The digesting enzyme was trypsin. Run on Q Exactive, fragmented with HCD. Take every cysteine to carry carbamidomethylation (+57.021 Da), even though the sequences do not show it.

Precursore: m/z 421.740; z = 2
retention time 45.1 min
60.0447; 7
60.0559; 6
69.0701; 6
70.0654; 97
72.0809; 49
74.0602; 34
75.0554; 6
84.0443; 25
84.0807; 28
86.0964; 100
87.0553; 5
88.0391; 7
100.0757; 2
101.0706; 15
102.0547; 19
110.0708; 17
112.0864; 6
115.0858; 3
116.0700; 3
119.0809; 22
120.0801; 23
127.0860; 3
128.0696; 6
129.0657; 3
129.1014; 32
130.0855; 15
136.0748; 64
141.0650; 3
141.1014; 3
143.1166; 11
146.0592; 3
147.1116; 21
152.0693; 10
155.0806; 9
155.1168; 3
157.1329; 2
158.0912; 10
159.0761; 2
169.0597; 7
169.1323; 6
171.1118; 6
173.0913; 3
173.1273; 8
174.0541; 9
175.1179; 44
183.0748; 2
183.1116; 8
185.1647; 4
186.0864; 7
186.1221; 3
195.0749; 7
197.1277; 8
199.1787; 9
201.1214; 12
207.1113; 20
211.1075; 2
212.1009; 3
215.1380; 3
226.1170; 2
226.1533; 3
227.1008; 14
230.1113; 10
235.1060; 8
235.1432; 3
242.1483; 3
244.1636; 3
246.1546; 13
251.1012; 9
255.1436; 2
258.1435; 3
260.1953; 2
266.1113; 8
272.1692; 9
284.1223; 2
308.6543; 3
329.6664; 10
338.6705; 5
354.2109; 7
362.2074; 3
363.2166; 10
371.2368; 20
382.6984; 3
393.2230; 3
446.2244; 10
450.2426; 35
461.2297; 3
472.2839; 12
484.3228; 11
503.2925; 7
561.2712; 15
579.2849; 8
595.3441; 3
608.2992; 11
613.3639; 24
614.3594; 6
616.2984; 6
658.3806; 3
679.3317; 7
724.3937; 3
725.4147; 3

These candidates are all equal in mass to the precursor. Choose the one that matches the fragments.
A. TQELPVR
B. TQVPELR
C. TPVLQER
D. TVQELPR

A = TQELPVR.

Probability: 0.95
Peak annotations: 70.07 P immonium, 72.08 V immonium, 74.06 a1, 84.04 E-H2O immonium, 86.10 L/I immonium, 101.07 Q immonium, 102.05 E immonium, 112.09 R-NH3 immonium, 158.09 y1-NH3, 175.12 y1, 212.10 b2-H2O, 230.11 b2, 354.21 y3-NH3, 362.21 y6-H2O²⁺, 371.24 y3, 484.32 y4, 595.34 y5-H2O, 613.36 y5, 724.39 y6-NH3